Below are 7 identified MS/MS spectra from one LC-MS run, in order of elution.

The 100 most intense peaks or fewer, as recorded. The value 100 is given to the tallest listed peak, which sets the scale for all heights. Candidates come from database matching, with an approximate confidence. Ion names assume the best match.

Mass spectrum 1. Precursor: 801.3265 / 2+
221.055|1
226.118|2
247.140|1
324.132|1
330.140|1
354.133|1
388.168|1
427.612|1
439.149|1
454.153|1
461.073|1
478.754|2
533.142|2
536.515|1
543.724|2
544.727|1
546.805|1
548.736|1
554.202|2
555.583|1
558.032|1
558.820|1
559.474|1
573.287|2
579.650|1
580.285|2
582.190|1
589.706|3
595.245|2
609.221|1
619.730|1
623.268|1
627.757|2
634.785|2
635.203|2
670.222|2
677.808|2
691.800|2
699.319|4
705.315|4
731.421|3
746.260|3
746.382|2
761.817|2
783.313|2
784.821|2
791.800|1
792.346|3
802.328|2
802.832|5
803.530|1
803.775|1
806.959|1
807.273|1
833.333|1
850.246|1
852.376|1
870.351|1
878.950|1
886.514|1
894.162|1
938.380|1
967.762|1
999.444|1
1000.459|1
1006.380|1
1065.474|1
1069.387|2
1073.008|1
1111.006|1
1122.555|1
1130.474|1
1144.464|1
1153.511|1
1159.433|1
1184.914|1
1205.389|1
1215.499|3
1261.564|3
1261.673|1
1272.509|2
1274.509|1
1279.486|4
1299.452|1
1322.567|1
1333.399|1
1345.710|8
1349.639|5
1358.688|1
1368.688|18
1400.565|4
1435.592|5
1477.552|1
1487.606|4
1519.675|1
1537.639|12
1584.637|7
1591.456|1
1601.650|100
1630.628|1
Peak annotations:
parent: 1601.65
y6: 705.32
y13: 1487.61
y12: 1400.57
y10: 1215.50
y11-H2O++: 627.76
b10: 1069.39
y11: 1272.51
b12: 1299.45
b3: 330.14
y7: 852.38
Hits:
#1 NSQGSEM(+15.99)FGDDDKR (fairly confident, 90%)
Backbone bonds with an ion: 8 of 13
Species: Homo sapiens

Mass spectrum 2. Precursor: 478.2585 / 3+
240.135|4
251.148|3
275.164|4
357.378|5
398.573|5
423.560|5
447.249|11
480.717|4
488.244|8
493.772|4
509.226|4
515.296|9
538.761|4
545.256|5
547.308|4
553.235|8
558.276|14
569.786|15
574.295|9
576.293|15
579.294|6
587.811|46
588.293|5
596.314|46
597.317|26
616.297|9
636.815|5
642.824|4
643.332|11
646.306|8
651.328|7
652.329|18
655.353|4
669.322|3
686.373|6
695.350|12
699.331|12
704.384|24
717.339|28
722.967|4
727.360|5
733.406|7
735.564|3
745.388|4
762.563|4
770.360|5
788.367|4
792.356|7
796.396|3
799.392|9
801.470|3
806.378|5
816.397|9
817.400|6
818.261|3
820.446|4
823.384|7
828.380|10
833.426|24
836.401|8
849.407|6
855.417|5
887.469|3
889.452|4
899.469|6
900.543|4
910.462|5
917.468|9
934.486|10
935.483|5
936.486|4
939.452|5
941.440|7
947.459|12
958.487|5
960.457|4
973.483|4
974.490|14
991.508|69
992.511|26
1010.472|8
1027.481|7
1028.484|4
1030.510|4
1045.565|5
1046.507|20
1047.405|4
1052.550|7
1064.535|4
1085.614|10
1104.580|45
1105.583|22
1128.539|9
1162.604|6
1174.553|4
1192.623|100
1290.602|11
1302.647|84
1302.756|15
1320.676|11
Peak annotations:
y12-NH3: 1302.65
y9: 991.51
y11++: 596.31
y11-NH3++: 587.81
y10: 1104.58
y9 M+1: 992.51
y6: 704.38
y7: 833.43
y10 M+1: 1105.58
y5: 576.29
y5-H2O: 558.28
y9-NH3: 974.49
y4: 447.25
y8: 934.49
y8-NH3: 917.47
y7-NH3: 816.40
y12-H2O++: 651.33
y6-H2O: 686.37
y7-NH3 M+1: 817.40
y8 M+1: 935.48
y8 M+2: 936.49
y2: 275.16
y9-H2O: 973.48
Hits:
#1 LQSLGTEKETAQK (confident, 99%)
Backbone bonds with an ion: 9 of 12
Species: Homo sapiens

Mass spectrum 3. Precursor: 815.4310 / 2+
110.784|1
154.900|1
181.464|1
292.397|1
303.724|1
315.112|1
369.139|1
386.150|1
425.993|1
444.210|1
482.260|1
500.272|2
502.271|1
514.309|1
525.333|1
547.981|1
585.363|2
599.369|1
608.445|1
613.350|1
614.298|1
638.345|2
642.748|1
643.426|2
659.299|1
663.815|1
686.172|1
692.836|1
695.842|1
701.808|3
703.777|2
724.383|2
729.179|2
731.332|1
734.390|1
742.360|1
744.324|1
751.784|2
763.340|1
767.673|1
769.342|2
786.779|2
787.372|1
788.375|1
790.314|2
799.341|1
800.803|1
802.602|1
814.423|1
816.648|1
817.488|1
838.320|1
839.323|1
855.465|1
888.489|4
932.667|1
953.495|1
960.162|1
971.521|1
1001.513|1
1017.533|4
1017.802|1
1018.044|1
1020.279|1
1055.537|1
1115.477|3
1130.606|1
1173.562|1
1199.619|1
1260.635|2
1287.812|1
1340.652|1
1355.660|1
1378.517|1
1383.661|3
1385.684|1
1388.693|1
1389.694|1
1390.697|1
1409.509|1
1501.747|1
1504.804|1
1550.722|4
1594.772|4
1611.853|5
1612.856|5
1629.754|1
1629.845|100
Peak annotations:
y8: 1017.53
y7: 888.49
a5: 585.36
b4: 500.27
b6-H2O: 724.38
b4-H2O: 482.26
y11 M+2: 1390.70
b11: 1355.66
b8-NH3: 953.50
y11: 1388.69
y4-NH3: 514.31
y11 M+1: 1389.69
b5: 613.35
y9: 1130.61
b10++: 614.30
Hits:
#1 KLEELELDEQQKK (fairly confident, 90%)
Backbone bonds with an ion: 6 of 12
Species: Homo sapiens

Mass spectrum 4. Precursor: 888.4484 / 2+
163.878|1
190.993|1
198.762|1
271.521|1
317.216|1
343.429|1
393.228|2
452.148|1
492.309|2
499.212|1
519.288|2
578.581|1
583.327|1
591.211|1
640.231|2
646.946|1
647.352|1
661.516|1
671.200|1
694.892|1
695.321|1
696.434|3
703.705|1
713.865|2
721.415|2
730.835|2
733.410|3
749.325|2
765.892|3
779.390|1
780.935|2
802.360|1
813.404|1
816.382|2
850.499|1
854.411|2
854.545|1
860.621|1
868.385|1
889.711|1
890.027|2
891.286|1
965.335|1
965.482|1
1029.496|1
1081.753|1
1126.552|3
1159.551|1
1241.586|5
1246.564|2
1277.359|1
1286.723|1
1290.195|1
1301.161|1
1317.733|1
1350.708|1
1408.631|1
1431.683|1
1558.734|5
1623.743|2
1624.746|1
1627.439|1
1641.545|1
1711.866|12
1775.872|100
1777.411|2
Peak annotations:
parent: 1775.87
b10: 1241.59
b13: 1558.73
b6: 721.42
b4: 492.31
b3: 393.23
b8: 965.48
y3: 317.22
Hits:
#1 RVHVTQEDFEM(+15.99)AVAK (fairly confident, 90%)
Backbone bonds with an ion: 7 of 14
Species: Homo sapiens

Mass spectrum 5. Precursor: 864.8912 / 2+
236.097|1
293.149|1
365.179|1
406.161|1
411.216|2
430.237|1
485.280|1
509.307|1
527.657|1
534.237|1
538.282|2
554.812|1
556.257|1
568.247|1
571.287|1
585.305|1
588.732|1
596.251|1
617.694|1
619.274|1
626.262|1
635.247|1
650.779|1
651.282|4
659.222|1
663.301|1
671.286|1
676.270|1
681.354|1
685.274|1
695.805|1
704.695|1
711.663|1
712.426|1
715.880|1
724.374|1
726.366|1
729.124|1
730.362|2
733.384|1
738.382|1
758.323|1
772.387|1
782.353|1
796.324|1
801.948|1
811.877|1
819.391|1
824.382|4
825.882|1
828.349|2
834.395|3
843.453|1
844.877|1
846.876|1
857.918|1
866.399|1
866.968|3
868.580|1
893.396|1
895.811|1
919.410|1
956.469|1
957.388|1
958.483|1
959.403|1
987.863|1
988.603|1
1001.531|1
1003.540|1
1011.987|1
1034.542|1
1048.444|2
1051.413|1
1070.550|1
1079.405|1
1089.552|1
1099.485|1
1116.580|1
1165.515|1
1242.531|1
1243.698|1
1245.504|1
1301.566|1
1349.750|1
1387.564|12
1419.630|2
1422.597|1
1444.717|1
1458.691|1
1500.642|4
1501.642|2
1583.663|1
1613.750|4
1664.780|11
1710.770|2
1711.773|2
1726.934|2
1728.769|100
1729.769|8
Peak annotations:
parent: 1728.77
y11: 1387.56
parent M+1: 1729.77
y12: 1500.64
y13: 1613.75
y4: 538.28
y8: 1048.44
y12 M+1: 1501.64
b4-H2O: 411.22
b12: 1419.63
y7: 919.41
y10++: 650.78
b6-H2O: 663.30
y6: 772.39
y2-NH3: 293.15
b10++: 596.25
b8-CH4SO: 893.40
y11-H2O++: 685.27
y9-CH4SO: 1099.49
b8: 957.39
Hits:
#1 DLISHDEM(+15.99)FSDIYK (confident, 99%)
Backbone bonds with an ion: 9 of 13
Species: Homo sapiens

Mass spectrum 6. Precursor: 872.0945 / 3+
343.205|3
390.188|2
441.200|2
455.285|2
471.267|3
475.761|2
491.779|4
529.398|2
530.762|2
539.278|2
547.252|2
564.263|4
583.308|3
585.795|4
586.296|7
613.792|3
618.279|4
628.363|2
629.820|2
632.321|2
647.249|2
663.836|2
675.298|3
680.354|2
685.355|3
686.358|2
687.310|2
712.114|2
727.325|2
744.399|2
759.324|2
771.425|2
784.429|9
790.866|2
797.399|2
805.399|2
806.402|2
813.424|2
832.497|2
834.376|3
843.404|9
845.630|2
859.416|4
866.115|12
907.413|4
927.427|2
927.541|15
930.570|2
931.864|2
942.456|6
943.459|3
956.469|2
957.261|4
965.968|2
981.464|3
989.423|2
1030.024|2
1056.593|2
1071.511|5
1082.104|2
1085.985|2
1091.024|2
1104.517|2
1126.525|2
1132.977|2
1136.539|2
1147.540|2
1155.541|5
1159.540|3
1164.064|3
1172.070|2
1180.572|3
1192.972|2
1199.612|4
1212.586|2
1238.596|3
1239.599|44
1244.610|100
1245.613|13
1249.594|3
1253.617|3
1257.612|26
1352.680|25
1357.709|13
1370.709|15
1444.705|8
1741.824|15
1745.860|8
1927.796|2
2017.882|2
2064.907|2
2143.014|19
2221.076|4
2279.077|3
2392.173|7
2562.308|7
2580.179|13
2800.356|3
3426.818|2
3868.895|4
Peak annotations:
y11: 1244.61
b11-H2O: 1239.60
b11: 1257.61
b12-H2O: 1352.68
b12: 1370.71
y11 M+1: 1245.61
y7: 784.43
b7: 843.40
y13: 1444.71
b8: 942.46
b9: 1071.51
b10++: 585.80
b16-NH3++: 907.41
y11-H2O++: 613.79
y22-NH3++: 1249.59
y4: 471.27
y6: 685.36
y3: 343.21
b8 M+1: 943.46
b21++: 1172.07
b17-H2O++: 956.47
internal PDVE: 441.20
b20++: 1136.54
y10: 1147.54
y9++: 530.76
y6 M+1: 686.36
Hits:
#1 VEM(+15.99)RVPDVEVSLPSM(+15.99)EVDVQAPR (confident, 98%)
Backbone bonds with an ion: 13 of 22
Species: Homo sapiens

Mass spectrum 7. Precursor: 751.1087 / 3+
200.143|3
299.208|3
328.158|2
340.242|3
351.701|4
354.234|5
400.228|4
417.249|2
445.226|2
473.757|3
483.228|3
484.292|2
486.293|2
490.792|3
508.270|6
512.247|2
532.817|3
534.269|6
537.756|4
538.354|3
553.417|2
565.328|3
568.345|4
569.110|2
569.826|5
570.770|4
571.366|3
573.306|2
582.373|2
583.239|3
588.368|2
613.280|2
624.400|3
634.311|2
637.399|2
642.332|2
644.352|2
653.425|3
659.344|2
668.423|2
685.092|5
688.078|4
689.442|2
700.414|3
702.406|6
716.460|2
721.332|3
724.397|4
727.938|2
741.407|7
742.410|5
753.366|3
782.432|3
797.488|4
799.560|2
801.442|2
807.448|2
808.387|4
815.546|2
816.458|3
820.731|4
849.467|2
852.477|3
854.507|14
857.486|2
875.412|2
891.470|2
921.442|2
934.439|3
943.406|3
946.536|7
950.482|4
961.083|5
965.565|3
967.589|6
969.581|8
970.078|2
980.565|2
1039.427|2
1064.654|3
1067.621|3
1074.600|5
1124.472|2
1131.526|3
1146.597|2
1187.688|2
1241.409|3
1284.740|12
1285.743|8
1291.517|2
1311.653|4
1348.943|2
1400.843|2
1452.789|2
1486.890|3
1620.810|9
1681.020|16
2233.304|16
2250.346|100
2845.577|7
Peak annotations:
y15: 1681.02
b8: 854.51
y11: 1284.74
y11 M+1: 1285.74
y17++: 969.58
b7: 741.41
b9: 967.59
y6: 702.41
y9: 1074.60
y17-NH3++: 961.08
b7 M+1: 742.41
y7++: 400.23
b7-NH3: 724.40
y6++: 351.70
b10: 1064.65
y7-NH3: 782.43
b17-NH3++: 965.57
y8++: 473.76
y5: 565.33
b10++: 532.82
b6: 642.33
y17++ M+1: 970.08
b9++: 484.29
y10: 1187.69
Hits:
#1 EALKEAVILPIKFPHLFTGK (confident, 98%)
Backbone bonds with an ion: 12 of 19

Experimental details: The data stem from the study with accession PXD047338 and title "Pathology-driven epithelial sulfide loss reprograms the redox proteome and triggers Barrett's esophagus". Taxonomy: Homo sapiens. The sample: material: esophageal biopsy. The digest was prepared with trypsin. Measured on timsTOF Pro 2.